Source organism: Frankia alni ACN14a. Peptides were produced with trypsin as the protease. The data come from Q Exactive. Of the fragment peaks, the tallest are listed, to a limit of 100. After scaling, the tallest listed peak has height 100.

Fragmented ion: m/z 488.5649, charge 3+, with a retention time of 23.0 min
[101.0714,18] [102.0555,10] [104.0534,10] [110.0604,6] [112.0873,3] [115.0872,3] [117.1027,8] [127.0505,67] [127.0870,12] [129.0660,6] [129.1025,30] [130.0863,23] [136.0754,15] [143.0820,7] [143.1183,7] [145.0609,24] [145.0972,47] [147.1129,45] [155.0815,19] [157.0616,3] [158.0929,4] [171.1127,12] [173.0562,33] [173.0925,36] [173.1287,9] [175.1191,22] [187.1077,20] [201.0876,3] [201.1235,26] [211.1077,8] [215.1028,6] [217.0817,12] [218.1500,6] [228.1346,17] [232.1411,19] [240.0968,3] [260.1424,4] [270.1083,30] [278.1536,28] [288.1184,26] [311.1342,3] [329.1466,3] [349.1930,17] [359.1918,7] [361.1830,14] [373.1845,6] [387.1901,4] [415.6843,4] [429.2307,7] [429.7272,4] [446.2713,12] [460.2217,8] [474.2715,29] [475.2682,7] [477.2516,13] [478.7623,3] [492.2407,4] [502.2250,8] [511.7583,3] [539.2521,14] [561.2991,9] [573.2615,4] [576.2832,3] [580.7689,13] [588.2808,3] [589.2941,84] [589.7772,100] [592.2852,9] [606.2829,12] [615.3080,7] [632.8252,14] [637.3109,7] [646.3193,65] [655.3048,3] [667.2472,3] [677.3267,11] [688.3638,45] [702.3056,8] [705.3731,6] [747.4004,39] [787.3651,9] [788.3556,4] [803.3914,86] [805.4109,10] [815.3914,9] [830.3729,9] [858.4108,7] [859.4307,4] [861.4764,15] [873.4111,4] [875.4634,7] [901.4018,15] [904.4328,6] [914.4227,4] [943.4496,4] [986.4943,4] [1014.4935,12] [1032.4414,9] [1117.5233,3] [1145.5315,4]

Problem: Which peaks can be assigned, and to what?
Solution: 147.1129 [y1], 278.1536 [y2], 349.1930 [y3], 477.2516 [y4], 606.2829 [y5], 677.3267 [y6], 539.2521 [y9^2], 589.7772 [y10^2], 646.3193 [y11^2], 173.0562 [b2], 387.1901 [b4], 787.3651 [b7], 858.4108 [b8], 129.1025 [y1-H2O], 130.0863 [y1-NH3], 260.1424 [y2-H2O], 460.2217 [y4-NH3], 588.2808 [y5-H2O], 788.3556 [y7-H2O], 580.7689 [y10-H2O^2], 637.3109 [y11-H2O^2], 145.0609 [a2], 359.1918 [a4], 311.1342 [AEQ-H2O internal], 329.1466 [AEQ internal], 373.1845 [TRD internal], 502.2250 [TRDE internal], 101.0714 [Q immonium], 102.0555 [E immonium], 104.0534 [M immonium], 112.0873 [R-NH3 immonium]

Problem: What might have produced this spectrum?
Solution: GDITRDEAEQAMK
Conf.: high, 99%
Alternatives: n/a
Looks chimeric with: VQSVDGITR (2+), giving 175.1191 [y1], 228.1346 [b2], 446.2713 [y4], 561.2991 [y5], 747.4004 [y7], 875.4634 [y8]